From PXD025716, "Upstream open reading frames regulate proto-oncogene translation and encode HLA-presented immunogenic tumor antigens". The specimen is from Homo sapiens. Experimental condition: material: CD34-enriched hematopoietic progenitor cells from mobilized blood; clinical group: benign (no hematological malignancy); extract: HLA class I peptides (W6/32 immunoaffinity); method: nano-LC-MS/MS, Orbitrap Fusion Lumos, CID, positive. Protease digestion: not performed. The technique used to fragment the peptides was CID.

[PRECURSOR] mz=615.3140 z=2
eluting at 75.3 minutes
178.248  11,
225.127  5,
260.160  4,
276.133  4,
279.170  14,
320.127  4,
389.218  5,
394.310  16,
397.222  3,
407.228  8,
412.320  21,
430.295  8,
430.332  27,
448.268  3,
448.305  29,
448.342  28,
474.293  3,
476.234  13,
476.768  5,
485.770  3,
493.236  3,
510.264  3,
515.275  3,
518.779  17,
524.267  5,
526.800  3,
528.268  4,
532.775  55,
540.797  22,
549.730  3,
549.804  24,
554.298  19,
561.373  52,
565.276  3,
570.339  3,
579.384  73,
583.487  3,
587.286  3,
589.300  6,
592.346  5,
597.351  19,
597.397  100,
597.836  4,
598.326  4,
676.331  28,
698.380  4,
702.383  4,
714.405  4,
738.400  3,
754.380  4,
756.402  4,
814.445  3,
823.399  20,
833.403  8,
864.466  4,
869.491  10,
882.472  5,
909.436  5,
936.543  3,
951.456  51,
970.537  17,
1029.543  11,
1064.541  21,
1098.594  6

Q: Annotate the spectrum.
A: 279.170 -> y2; 389.218 -> y3-18; 407.228 -> y3; 476.234 -> b8^2; 515.275 -> y8^2; 524.267 -> b9-17^2; 532.775 -> b9^2; 554.298 -> y4; 587.286 -> b5-18; 676.331 -> b6; 754.380 -> y6; 823.399 -> b7; 864.466 -> y7-18; 882.472 -> y7; 951.456 -> b8; 1029.543 -> y8; 1064.541 -> b9

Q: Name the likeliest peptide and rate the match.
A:
1. AEFKEAFQLF [confident]

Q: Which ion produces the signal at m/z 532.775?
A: The ion at m/z 532.775 is b9^2, corresponding to the first 9 residues (AEFKEAFQL), charge 2+.